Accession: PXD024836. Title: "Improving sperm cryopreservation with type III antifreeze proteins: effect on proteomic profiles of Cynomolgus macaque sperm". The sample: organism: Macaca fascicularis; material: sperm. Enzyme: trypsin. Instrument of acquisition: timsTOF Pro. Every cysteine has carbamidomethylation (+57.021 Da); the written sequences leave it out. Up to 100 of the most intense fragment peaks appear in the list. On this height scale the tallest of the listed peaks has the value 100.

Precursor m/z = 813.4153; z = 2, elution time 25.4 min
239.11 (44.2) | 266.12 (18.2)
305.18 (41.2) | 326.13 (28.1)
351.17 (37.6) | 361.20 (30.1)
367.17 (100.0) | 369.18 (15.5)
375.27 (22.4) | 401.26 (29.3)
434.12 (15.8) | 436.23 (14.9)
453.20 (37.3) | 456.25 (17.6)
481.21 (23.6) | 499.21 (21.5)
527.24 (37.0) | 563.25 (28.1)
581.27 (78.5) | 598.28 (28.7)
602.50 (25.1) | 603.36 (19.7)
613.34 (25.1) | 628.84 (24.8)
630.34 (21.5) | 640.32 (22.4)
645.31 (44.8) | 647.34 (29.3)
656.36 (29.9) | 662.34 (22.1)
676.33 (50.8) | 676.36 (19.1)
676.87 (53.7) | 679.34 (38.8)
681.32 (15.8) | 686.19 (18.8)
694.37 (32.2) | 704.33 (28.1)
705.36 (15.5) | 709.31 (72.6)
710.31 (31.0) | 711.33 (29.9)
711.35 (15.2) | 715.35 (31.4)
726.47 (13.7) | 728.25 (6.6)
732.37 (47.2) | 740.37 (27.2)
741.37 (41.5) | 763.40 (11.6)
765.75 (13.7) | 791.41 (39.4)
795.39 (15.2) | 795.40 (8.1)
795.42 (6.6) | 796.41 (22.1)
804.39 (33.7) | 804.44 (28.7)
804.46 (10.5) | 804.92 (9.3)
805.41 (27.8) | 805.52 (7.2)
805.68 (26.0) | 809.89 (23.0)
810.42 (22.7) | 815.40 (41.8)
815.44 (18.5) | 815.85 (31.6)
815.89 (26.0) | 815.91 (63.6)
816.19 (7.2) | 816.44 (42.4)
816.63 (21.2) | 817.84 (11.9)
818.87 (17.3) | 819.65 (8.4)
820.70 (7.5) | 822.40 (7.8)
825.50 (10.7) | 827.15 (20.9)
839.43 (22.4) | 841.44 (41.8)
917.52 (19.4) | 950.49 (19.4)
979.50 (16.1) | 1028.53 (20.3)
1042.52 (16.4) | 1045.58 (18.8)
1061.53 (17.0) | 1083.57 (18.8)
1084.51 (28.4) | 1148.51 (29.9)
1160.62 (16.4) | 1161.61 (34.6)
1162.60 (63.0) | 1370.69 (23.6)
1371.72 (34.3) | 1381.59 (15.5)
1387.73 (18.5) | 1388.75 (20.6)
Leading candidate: THQVDQLKEEISAK 99%
Mods: none
Error: -16.0 ppm
Intensity explained: 27%
Cleavages seen: 9 of 13
Measured neutral mass: 1624.816 Da
Specificity: one end was not made by the enzyme
Peak assignments:
239.11: b2
305.18: y3
367.17: b3
563.25: b5-H2O
581.27: b5
630.34: y11^2
676.36: y6
681.32: a6
694.37: y12^2
709.31: b6
740.37: b13^2
804.39: b7-H2O
804.44: y7
804.92: prec-NH3^2
822.40: b7
917.52: y8
950.49: b8
1028.53: y9-NH3
1045.58: y9
1061.53: b9-H2O
1160.62: y10
1370.69: y12-NH3
1387.73: y12